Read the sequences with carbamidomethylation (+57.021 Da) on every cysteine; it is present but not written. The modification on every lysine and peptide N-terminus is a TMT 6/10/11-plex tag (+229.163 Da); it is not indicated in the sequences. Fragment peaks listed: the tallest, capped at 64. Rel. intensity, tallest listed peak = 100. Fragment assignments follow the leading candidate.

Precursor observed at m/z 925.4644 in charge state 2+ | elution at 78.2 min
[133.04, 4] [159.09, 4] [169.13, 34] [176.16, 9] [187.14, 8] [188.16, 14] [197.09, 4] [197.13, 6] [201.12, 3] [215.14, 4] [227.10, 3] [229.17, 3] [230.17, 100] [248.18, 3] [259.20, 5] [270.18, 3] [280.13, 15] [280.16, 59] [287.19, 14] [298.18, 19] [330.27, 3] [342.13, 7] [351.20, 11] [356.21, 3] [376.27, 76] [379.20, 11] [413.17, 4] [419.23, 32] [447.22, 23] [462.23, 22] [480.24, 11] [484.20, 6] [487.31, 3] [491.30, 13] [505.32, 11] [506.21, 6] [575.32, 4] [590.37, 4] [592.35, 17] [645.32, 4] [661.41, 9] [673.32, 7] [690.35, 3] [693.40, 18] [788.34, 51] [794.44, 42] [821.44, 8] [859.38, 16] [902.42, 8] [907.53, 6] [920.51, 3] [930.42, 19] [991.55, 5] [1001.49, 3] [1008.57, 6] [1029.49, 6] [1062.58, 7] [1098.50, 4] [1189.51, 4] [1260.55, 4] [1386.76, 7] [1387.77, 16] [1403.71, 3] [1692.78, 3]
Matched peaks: 133.04 (immonium C(cam)) | 230.17 (tag ion) | 259.20 (a1+) | 287.19 (b1+) | 342.13 (internal PED) | 376.27 (y1+) | 413.17 (internal PEDA) | 419.23 (a2+) | 447.22 (b2+) | 484.20 (internal PEDAA) | 491.30 (y2+) | 590.37 (y3+) | 645.32 (y10-NH3++) | 661.41 (y4+) | 673.32 (b4+) | 788.34 (b5+) | 821.44 (y5+) | 859.38 (b6+) | 902.42 (a7+) | 920.51 (y6+) | 930.42 (b7+) | 991.55 (y7+) | 1001.49 (a8+) | 1029.49 (b8+) | 1062.58 (y8+) | 1189.51 (b9+) | 1260.55 (b10+) | 1403.71 (y11+)
Potential peptides:
1) GCPEDAAVCAVDK (99%)
Mods: only the fixed ones
Molecular formula: C71[13C]8H130N18[15N]2O26S2
Monoisotopic mass: 1848.9116 Da
Precursor mass error: +1.4 ppm

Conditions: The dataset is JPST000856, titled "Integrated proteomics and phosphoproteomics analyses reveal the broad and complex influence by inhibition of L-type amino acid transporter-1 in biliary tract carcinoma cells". Organism(s): Homo sapiens. Sample conditions: strain: KKU-213; material: biliary tract cancer cells; extract: whole proteome. The digestion used trypsin. Instrument used: Q Exactive.